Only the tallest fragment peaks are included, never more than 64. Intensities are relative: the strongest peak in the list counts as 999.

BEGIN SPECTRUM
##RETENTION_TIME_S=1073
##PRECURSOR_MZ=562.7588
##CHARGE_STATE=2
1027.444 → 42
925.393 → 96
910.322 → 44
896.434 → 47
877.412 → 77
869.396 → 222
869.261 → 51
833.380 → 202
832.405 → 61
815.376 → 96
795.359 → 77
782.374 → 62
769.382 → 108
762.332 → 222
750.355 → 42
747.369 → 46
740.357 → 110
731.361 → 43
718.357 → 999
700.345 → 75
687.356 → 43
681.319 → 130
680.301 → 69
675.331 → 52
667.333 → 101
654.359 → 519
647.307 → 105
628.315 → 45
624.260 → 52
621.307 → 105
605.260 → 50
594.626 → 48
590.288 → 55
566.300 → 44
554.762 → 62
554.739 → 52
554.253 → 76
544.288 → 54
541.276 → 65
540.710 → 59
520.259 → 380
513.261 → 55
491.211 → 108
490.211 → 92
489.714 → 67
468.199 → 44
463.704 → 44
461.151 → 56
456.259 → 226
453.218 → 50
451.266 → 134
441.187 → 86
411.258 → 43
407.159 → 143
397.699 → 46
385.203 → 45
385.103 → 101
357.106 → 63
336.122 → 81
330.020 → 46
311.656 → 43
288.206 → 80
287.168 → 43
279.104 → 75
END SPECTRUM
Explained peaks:
ion	m/z
int GYD	336.122
b4+	407.159
y4-CH4SO+	456.259
y8-NH3++	490.211
y4+	520.259
b6+	605.260
y5+	621.307
y6-CH4SO+	654.359
y6-H2O+	700.345
y6+	718.357
y7-H2O+	815.376
y7+	833.380
Potential peptides: {"AGYDPTPTM[Oxidation]R": 0.65, "AGYDPTP[Oxidation]TMR": 0.10}

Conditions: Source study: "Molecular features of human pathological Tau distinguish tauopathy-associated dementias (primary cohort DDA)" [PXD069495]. Species sampled: Homo sapiens. The sample: material: cerebral cortex; clinical group: Alzheimer disease; extract: sarkosyl-insoluble fraction. Cleavage enzyme: trypsin. The mass spectrometer was timsTOF Pro.